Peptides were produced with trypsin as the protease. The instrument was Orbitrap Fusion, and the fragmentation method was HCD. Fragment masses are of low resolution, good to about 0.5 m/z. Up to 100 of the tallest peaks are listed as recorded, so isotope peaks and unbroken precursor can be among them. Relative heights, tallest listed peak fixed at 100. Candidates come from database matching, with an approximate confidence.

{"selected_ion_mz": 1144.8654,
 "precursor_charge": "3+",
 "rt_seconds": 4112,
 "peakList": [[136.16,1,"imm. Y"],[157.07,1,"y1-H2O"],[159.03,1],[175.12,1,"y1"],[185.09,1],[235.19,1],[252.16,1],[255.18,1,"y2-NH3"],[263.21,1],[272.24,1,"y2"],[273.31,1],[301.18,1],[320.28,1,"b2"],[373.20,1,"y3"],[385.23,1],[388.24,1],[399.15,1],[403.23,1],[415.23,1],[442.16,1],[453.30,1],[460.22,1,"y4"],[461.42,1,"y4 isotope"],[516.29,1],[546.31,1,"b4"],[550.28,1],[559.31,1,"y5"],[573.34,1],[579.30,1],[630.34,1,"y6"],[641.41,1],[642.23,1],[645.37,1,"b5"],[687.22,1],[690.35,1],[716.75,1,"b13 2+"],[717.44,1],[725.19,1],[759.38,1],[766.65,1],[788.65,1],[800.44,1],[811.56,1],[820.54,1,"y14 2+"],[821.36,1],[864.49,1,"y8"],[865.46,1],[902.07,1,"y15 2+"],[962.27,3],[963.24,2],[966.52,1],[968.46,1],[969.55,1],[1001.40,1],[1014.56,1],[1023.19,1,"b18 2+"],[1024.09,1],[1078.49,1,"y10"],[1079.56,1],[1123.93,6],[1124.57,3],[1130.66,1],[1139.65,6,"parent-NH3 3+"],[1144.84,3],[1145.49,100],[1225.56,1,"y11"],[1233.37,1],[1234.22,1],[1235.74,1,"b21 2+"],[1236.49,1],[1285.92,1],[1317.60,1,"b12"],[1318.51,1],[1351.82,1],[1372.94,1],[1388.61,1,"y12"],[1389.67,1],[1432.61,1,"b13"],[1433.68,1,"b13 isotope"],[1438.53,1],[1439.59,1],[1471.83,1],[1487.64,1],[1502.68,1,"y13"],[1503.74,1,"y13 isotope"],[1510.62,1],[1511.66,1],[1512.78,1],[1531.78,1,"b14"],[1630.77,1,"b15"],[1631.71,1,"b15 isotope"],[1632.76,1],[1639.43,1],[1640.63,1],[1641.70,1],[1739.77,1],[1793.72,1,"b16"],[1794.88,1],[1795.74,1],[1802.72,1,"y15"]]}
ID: RYPEVNASIDGDDVVYHNYFDVSM[Oxidation]AVSTPR - near certain, 99%
Modified residues: oxidation on M24
Formula: C150H222N40O51S
Calculated mass: 3431.5728 Da
Explained intensity: 12%